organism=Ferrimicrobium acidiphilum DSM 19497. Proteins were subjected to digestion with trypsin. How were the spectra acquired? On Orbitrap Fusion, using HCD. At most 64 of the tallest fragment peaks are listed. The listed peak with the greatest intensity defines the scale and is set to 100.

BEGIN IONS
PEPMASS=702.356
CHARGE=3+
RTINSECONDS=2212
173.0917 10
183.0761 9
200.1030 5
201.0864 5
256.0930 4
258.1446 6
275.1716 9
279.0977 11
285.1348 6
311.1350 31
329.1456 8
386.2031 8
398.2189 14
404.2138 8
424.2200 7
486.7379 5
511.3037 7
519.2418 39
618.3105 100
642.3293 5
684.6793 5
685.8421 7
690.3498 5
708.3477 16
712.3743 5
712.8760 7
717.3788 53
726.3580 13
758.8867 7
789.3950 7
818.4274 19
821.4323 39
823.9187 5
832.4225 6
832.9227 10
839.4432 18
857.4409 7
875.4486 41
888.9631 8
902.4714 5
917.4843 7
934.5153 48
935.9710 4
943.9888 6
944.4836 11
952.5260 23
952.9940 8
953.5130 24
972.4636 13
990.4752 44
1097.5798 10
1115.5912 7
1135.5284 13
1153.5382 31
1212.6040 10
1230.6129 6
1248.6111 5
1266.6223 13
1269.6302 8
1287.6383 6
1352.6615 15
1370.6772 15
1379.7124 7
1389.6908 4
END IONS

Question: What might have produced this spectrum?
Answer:
* EAQLFHILYDGTVVDEQK (very strong, 99%)

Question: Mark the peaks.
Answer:
618.3105,y5+
717.3788,y6+
934.5153,b8-H2O+
990.4752,y9+
875.4486,y8+
519.2418,y4+
821.4323,b7-H2O+
311.1350,b3-H2O+
1153.5382,y10+
952.5260,b8+
818.4274,y7+
839.4432,b7+
708.3477,b6-H2O+
1370.6772,b12-H2O+
398.2189,int. LFH
1266.6223,y11+
726.3580,b6+
972.4636,y9-H2O+
1135.5284,y10-H2O+
944.4836,y16-NH3++
279.0977,int. YD
1212.6040,b10-H2O+
173.0917,a2+
832.9227,y14++ iso1
1097.5798,b9-H2O+
275.1716,y2+
183.0761,b2-H2O+
404.2138,y3+
888.9631,y15++
1269.6302,b11-H2O+
329.1456,b3+
386.2031,y3-H2O+
952.9940,y16++
857.4409,y8-H2O+
685.8421,b12-H2O++
1115.5912,b9+
1379.7124,y12+
758.8867,y13++
424.2200,b4-H2O+
511.3037,int. LFHI
1230.6129,b10+
285.1348,int. FH
1287.6383,b11+
943.9888,y16-H2O++
258.1446,y2-NH3+
832.4225,y14++
486.7379,y9-H2O++
1248.6111,y11-H2O+
201.0864,b2+
200.1030,int. AQ

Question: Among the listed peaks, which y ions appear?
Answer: y2, y3, y4, y5, y6, y7, y8, y9, y10, y11, y12, y13, y14, y15 and y16.

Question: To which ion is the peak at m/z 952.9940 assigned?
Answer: The peak at m/z 952.9940 is assigned to y16++, which represents the last 16 residues (QLFHILYDGTVVDEQK), charge 2+.